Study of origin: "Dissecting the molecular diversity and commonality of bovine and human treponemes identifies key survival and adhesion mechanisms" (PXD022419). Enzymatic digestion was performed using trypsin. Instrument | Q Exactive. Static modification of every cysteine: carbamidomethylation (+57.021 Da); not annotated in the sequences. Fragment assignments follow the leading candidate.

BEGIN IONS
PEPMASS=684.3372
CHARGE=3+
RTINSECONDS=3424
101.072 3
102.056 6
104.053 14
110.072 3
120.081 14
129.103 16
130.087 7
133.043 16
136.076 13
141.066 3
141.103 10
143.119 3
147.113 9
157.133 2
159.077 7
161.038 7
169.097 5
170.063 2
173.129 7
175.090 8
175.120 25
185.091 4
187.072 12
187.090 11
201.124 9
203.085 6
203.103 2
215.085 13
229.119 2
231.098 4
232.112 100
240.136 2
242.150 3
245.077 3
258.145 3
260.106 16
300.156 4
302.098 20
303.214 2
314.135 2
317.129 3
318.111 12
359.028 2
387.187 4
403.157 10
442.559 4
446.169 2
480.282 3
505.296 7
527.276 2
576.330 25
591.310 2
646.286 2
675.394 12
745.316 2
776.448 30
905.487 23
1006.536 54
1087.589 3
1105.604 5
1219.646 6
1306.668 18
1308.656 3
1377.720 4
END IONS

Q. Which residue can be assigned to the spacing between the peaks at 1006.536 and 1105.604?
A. Gap of 99.068 observed, consistent with residue mass 99.068 for valine (V).

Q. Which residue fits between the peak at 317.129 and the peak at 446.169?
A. Gap 129.040: glutamate (E), residue mass 129.043.

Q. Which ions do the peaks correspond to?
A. imm E (102.056); imm M (104.053); a1+ (133.043); internal AS-H2O (141.066); internal AS (159.077); internal VT-CO (173.129); internal AM-CO (175.090); y1+ (175.120); internal GE (187.072); internal VT (201.124); internal AM (203.085); internal TE-CO (203.103); internal DL (229.119); internal TE (231.098); a2+ (232.112); internal VAA (242.150); internal ED (245.077); b2+ (260.106); internal DLA (300.156); internal GED (302.098); y2+ (303.214); b3+ (317.129); internal DLAS (387.187); b4+ (446.169); y4+ (505.296); y5+ (576.330); y6+ (675.394); b7+ (745.316); y7+ (776.448); y8+ (905.487); y9+ (1006.536); y10-H2O+ (1087.589); y10+ (1105.604); y11+ (1219.646); y12+ (1306.668); y13+ (1377.720)

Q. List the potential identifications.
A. CVGEDLASNVTETVAAMKR - 99%

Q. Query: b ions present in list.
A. b2, b3, b4 and b7.